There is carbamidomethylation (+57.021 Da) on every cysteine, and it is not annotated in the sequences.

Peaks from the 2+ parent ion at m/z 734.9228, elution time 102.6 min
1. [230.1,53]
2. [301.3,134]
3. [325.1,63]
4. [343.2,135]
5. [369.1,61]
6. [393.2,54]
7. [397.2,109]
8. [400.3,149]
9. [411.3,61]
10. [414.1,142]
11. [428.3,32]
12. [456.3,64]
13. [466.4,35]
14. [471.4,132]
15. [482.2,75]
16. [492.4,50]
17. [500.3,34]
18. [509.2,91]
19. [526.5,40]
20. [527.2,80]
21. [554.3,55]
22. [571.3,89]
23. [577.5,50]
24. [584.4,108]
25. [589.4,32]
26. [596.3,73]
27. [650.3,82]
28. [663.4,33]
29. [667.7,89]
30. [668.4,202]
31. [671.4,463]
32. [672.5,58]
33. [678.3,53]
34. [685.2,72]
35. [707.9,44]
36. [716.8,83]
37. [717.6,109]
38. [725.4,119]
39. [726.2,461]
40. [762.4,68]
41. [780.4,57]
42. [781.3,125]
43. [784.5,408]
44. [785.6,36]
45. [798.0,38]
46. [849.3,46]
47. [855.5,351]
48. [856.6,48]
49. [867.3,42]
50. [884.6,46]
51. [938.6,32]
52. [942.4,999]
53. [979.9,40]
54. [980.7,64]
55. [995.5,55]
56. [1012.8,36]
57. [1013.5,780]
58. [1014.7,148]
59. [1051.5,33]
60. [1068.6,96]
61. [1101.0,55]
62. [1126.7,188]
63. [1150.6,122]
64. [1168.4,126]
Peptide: INN(+0.98)LASALSIAVGPK
Chance of being right: 55%
Could also be: IN(+0.98)NLASALSIAVGPK [45%]
From protein: Aciniform spidroin 1A variant 1 (AcSp1A1, A0A8X6WHC4)
Organism: Trichonephila clavipes
Neutral mass: 1467.831 Da
Labelled peaks (top candidate):
- y10, 942.4
- y11, 1013.5
- y7, 671.4
- precursor-H2O^2, 726.2
- y8, 784.5
- y9, 855.5
- b7-NH3, 668.4
- y12, 1126.7
- y4, 400.3
- y11+i, 1014.7
- b3, 343.2
- y3, 301.3
- y5, 471.4
- b8-NH3, 781.3
- b12-H2O, 1150.6
- y6, 584.4
- b5-H2O, 509.2
- b5, 527.2
- b6-H2O, 596.3
- b4, 456.3
- b3-H2O, 325.1
- y7+i, 672.5
- b8-H2O, 780.4
- y11-H2O, 995.5
- y9+i, 856.6
- y8+i, 785.6

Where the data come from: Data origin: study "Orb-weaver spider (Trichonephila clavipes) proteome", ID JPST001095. Sample organism: Trichonephila clavipes. The sample: material: dragline silk. Proteolysis: trypsin. Which instrument? LTQ Orbitrap. Fragment m/z values are accurate only to about 0.5.